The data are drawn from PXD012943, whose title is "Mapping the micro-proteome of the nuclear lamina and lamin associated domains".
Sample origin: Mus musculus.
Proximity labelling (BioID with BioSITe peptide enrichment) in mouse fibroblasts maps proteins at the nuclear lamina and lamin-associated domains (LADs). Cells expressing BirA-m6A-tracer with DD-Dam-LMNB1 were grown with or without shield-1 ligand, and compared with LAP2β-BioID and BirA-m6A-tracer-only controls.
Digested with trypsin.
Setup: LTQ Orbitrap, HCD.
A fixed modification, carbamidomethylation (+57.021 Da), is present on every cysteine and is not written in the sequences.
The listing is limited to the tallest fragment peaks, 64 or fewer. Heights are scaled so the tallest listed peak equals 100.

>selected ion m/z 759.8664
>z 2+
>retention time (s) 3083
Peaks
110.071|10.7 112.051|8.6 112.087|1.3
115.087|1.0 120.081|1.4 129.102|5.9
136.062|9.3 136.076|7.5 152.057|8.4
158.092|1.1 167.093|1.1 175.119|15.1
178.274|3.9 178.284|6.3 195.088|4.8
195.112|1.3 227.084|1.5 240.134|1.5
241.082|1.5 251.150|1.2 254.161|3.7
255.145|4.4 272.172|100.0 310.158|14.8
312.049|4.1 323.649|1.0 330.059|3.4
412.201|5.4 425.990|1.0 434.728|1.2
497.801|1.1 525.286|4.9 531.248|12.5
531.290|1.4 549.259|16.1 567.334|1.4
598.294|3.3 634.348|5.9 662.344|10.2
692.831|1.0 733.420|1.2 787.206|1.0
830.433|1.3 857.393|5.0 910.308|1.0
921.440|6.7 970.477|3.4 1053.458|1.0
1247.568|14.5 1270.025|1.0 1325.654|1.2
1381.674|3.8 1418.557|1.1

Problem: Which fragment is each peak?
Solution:
175.119: y1
272.172: y2
598.294: y5
857.393: y7
970.477: y8
1381.674: y10
195.088: b2
549.259: b3
662.344: b4
921.440: b6
1247.568: b9
158.092: y1-NH3
254.161: y2-H2O
255.145: y2-NH3
531.248: b3-H2O
167.093: a2
634.348: a4
412.201: internal-GK[+226.0776]
525.286: internal-GK[+226.0776]I
567.334: internal-K[+226.0776]IV
110.071: H immonium
112.087: R-NH3 immonium

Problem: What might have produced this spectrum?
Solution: HGK[+226.0776]IVCPNDPR
Confidence: good

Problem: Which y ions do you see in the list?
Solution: y1, y2, y5, y7, y8 and y10.

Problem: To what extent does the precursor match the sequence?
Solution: Error -3.2 ppm vs. calculated m/z 759.8688.